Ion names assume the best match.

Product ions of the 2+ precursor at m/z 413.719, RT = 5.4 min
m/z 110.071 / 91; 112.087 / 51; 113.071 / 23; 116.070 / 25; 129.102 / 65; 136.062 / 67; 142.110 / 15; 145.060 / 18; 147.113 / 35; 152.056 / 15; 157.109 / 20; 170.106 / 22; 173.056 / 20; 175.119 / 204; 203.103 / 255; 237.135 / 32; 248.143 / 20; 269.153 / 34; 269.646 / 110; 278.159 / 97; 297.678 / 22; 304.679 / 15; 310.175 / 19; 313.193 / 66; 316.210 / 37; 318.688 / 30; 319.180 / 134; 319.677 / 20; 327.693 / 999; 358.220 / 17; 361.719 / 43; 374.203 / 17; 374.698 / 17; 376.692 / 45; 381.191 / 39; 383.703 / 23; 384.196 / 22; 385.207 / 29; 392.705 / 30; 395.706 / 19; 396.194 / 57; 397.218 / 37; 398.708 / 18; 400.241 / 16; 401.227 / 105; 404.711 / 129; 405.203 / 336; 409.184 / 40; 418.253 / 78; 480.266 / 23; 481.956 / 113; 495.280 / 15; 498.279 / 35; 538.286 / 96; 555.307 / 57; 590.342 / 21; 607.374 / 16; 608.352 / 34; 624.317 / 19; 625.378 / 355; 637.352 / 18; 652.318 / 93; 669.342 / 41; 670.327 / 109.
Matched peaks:
175.119 → y1 +R
418.253 → y3 +SR
555.307 → y4 +H
278.159 → y4^2
327.693 → y5^2 +V
385.207 → y6^2 +D
173.056 → b2 +GD
409.184 → b4 +VH
652.318 → b6 +SR
157.109 → y1-H2O
400.241 → y3-H2O
401.227 → y3-NH3
538.286 → y4-NH3
269.153 → y4-H2O^2
269.646 → y4-NH3^2
637.352 → y5-NH3
318.688 → y5-H2O^2
319.180 → y5-NH3^2
376.692 → y6-NH3^2
145.060 → a2
381.191 → a4
404.711 → precursor-H2O^2
405.203 → precursor-NH3^2
237.135 → int(VH)
480.266 → int(VHSR)
110.071 → imm. H
112.087 → imm. R-NH3
Plausible peptides:
1. GDVHSRR (prob. 0.98)
Elemental formula: C32H55N15O11 | Calculated mass: 825.4205 Da | Share of listed intensity explained: 62% | Bond coverage: 5 of 6 | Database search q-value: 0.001 | From protein: Large ribosomal subunit protein bL17 (rplQ, B2UL54) | Residues: 58-64 | Residues whose order the peaks leave open: S5-R6

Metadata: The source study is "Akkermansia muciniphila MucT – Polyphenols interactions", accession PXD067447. Sampled organism(s): Akkermansia muciniphila ATCC BAA-835. Sample conditions: strain: MucT (ATCC BAA-835); material: cells; medium: basal medium; treatment: vehicle control; time: 21 h. The digestion used trypsin. These are HCD spectra acquired on Orbitrap Exploris 480.